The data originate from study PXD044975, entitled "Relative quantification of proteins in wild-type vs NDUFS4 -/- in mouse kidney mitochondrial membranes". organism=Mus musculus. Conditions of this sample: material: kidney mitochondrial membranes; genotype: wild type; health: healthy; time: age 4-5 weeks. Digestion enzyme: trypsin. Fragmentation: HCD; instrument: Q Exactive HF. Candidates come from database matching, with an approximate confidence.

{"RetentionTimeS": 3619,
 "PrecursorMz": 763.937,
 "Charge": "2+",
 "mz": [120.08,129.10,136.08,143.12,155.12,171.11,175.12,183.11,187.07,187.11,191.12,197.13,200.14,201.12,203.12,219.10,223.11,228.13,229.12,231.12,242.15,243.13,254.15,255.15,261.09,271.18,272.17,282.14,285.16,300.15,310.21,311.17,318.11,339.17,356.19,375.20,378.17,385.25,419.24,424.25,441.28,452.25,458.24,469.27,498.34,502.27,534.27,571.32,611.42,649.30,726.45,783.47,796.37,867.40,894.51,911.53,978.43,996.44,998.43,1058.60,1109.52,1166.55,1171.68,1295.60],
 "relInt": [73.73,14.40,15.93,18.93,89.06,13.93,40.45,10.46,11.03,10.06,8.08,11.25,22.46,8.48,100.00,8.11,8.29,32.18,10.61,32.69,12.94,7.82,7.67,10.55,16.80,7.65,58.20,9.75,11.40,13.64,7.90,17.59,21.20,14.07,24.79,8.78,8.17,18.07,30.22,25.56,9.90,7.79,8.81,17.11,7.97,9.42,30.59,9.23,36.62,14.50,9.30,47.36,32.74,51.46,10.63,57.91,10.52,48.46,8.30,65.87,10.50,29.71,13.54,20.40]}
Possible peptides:
1) AGLNLFQGDILLPR (confident, 99%)
PTMs: none
Elemental formula: C70H115N19O19
Matched intensity: 39%
Protein's organism: Mus musculus
Precursor neutral mass: 1525.859 Da
Termini: one end was not made by the enzyme
Fragment assignments:
m/z 175.12: y1
m/z 272.17: y2
m/z 385.25: y3
m/z 498.34: y4
m/z 611.42: y5
m/z 726.45: y6
m/z 783.47: y7
m/z 911.53: y8
m/z 1058.60: y9
m/z 1171.68: y10
m/z 242.15: b3
m/z 356.19: b4
m/z 469.27: b5
m/z 255.15: y2-NH3
m/z 894.51: y8-NH3
m/z 339.17: b4-NH3
m/z 452.25: b5-NH3
m/z 441.28: a5
m/z 285.16: int. GLN
m/z 375.20: int. NLF
m/z 120.08: immonium F